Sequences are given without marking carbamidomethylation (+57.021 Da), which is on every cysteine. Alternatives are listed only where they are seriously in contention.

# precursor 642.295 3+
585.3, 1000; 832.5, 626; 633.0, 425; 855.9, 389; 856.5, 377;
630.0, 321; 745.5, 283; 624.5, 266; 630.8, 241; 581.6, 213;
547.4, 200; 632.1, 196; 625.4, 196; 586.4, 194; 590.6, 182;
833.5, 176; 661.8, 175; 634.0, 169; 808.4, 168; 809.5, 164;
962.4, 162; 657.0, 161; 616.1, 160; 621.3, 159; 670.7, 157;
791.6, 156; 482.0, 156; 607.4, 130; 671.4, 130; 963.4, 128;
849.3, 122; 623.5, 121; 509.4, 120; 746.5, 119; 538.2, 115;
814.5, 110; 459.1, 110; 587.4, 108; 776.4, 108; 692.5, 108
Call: MYGHDISSAMSCPLLSR
ID confidence: fairly confident
Formula: C80H129N23O26S3
Residues the ladder does not order: M1-A9, P13-R17
What each peak is: 585.3 [y5], 832.5 [y7 or b15++], 745.5 [y6], 547.4 [b10++], 586.4 [y5 iso1], 661.8 [y12++ or b12-H2O++], 962.4 [b9], 670.7 [b12++], 482.0 [b9++], 746.5 [y6 iso1]

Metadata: Organism(s): Magallana gigas. Experimental condition: material: gill mitochondria; extract: phosphoprotein-enriched mitochondrial proteins. Proteolysis was carried out with trypsin. Fragments were measured at unit resolution, so match them within 0.5 m/z.